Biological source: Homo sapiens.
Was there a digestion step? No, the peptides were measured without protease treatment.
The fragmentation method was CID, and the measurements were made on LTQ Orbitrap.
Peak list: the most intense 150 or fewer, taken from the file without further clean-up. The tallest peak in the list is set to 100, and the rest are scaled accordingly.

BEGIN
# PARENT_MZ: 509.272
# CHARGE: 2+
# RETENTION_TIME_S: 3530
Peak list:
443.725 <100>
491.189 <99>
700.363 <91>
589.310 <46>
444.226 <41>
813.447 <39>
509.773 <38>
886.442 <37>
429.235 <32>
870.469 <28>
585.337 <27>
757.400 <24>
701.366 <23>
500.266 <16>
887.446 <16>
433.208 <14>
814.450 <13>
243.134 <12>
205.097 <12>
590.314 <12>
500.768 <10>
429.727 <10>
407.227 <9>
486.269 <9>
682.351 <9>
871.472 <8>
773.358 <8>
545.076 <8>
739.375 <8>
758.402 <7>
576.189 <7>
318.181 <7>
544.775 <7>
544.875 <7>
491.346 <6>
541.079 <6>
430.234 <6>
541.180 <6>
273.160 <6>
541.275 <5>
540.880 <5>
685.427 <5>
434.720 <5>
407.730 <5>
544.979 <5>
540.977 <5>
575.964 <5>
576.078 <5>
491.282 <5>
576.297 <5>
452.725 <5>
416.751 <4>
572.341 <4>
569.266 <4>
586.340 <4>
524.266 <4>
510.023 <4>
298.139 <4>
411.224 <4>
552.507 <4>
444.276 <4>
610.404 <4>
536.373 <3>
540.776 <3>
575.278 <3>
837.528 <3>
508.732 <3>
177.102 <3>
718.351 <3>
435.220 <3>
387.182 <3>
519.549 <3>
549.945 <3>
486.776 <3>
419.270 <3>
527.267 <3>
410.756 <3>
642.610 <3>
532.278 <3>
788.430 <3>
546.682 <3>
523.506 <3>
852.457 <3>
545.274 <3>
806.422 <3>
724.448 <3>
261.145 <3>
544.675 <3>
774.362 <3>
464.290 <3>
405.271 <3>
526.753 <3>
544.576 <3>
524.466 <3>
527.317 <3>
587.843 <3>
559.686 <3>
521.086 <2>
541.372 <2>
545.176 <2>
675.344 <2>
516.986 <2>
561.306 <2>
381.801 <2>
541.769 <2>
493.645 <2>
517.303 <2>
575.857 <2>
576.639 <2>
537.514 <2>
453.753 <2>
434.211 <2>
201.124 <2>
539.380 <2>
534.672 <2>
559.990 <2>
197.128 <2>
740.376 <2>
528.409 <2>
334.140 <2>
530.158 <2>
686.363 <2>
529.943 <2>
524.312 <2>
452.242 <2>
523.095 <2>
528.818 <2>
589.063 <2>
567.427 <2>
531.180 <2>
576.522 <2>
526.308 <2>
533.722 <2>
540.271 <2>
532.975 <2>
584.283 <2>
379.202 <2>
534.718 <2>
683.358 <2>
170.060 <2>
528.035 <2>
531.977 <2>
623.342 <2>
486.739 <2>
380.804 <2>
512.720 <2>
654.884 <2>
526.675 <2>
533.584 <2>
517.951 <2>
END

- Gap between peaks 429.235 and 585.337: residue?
  The separation is 156.102, consistent with arginine (R) at residue mass 156.101.

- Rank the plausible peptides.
  FGIDRPAEL
Assignment confidence: 99%

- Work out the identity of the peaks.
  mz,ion
261.145,y2
429.235,y4
585.337,y5
700.363,y6
813.447,y7
407.227,y7^2
870.469,y8
205.097,b2
318.181,b3
433.208,b4
589.310,b5
686.363,b6
757.400,b7
379.202,b7^2
886.442,b8
443.725,b8^2
243.134,y2-18
411.224,y4-18
682.351,y6-18
852.457,y8-18
434.720,b8-18^2
177.102,a2
500.266,prec-18^2
298.139,PAE internal
407.730,y7^2 M+1
430.234,y4 M+1
434.211,b4 M+1
435.220,b8-18^2 M+1
444.226,b8^2 M+1
500.768,prec-18^2 M+1
586.340,y5 M+1
590.314,b5 M+1
683.358,y6-18 M+1
701.366,y6 M+1
758.402,b7 M+1
814.450,y7 M+1
871.472,y8 M+1
887.446,b8 M+1

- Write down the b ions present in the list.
  b2, b3, b4, b5, b6, b7 and b8.

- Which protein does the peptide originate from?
  SURP and G-patch domain-containing protein 1 (SUGP1, Q8IWZ8), residues 604 to 612.